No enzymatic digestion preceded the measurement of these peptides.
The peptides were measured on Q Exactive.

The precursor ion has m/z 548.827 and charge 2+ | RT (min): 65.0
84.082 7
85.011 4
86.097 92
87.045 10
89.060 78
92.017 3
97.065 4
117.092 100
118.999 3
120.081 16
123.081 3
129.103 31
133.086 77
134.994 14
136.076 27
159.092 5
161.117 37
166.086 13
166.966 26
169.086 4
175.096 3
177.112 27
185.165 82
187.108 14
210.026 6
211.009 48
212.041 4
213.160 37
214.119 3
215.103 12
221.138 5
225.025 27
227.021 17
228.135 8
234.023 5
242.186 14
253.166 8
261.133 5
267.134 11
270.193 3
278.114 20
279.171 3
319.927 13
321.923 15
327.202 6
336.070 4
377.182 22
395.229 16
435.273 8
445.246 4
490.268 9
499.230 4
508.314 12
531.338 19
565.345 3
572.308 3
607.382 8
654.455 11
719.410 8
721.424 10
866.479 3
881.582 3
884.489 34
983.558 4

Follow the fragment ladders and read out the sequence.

The precursor is at m/z 548.827, its charge is 2+, and its neutral mass is 1095.639 Da.

y ladder from the C-terminus, baseline water + proton = 19.018:
y1 166.086: +147.068 = F
y2 267.134: +101.048 = T
y3 395.229: +128.095 = K
y4 508.314: +113.085 = L/I
y5 607.382: +99.068 = V
y6 721.424: +114.042 = N
y7 884.489: +163.065 = Y
y8 983.558: +99.069 = V
Whole peptide (MH+) minus the last y ion: 113.09 = L/I

b series from the N-terminal end, starting value H+ (1.007):
b2 213.160: +212.153 = a gap that may be L/I + V (this step gives no order)
b4 490.268: +277.108 = a gap that may be N + Y (this step gives no order)

matched_peptide = LVYNVLKTF; calculated_mass = 1095.633 Da. Caveat: nothing in these steps tells L from I.

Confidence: 0.99
Peak annotations:
| m/z | ion |
|---|---|
| 84.082 | imm. K-NH3 |
| 86.097 | imm. L/I |
| 120.081 | imm. F |
| 136.076 | imm. Y |
| 166.086 | y1 |
| 185.165 | a2 |
| 213.160 | b2 |
| 267.134 | y2 |
| 327.202 | internal NVL |
| 377.182 | internal VYN |
| 395.229 | y3 |
| 490.268 | b4 |
| 508.314 | y4 |
| 572.308 | b5-NH3 |
| 607.382 | y5 |
| 721.424 | y6 |
| 866.479 | y7-H2O |
| 884.489 | y7 |
| 983.558 | y8 |